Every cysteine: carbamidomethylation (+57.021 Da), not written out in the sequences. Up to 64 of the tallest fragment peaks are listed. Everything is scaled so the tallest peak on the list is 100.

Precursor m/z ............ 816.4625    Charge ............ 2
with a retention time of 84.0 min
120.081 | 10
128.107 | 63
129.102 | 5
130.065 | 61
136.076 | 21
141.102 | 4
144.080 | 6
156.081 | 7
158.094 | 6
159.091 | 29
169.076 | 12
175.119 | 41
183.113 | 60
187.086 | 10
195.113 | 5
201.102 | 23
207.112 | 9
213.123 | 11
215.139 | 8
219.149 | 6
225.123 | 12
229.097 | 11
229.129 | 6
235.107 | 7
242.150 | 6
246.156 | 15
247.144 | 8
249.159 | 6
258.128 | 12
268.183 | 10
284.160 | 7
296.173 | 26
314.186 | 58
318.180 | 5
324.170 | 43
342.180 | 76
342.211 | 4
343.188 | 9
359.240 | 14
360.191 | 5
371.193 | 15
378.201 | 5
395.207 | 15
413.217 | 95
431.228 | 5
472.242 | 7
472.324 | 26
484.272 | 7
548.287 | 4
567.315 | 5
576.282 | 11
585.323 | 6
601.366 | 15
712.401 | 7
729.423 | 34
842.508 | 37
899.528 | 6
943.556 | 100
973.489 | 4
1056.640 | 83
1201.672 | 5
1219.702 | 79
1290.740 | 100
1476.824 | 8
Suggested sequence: (ac)-LWAYLTIQELLAR
Reliability: likely
Competing matches: none
Measured neutral mass: 1630.910 Da
Interpreted peaks:
175.119	y1
246.156	y2
359.240	y3
472.324	y4
601.366	y5
729.423	y6
842.508	y7
943.556	y8
1056.640	y9
1219.702	y10
1290.740	y11
1476.824	y12
342.180	b2
413.217	b3
576.282	b4
158.094	y1-NH3
229.129	y2-NH3
342.211	y3-NH3
712.401	y6-NH3
324.170	b2-H2O
395.207	b3-H2O
128.107	a1
314.186	a2
548.287	a4
207.112	internal AY-CO
215.139	internal LT
235.107	internal AY
242.150	internal IQ
360.191	internal YLT-H2O
371.193	internal IQE
378.201	internal YLT
472.242	internal TIQE
136.076	imm(Y)
159.091	imm(W)

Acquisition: Digestion enzyme: trypsin. The experiment used Q Exactive as its mass spectrometer.